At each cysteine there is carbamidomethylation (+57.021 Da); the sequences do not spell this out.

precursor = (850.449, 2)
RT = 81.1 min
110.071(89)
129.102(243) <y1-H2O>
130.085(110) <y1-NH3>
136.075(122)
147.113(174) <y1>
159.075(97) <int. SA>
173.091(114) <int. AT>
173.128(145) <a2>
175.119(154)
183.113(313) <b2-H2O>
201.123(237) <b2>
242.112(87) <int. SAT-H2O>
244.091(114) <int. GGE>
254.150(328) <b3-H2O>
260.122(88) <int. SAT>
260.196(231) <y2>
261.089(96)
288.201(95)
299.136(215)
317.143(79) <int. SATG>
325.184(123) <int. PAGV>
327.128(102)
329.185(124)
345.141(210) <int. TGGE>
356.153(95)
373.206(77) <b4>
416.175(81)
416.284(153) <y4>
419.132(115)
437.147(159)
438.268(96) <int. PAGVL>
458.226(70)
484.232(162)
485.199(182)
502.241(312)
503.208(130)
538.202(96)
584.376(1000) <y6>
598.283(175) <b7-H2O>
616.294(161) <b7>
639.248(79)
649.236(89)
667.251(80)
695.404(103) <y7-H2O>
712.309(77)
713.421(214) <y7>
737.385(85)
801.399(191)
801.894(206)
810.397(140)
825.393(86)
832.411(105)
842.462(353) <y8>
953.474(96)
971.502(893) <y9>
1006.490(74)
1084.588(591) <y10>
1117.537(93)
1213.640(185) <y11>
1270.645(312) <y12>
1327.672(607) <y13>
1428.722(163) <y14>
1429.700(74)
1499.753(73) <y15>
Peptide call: ISATGGEIEEEPAGVLK
Assignment confidence: 90%
Mods: none
Formula: C73H122N18O28
Calculated monoisotopic mass: 1698.8676 Da
Matched intensity: 67%
Cleavages seen: 13 of 16
Protein: Dysferlin (Dysf, Q9ESD7)
Residues: 487-503
Protein's organism: Mus musculus

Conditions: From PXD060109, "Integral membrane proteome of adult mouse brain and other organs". The biological material was derived from Mus musculus. Sample details: genotype: wild type; material: skeletal muscle; extract: integral membrane fraction (carbonate-extracted); time: adult. The enzyme used for digestion was trypsin.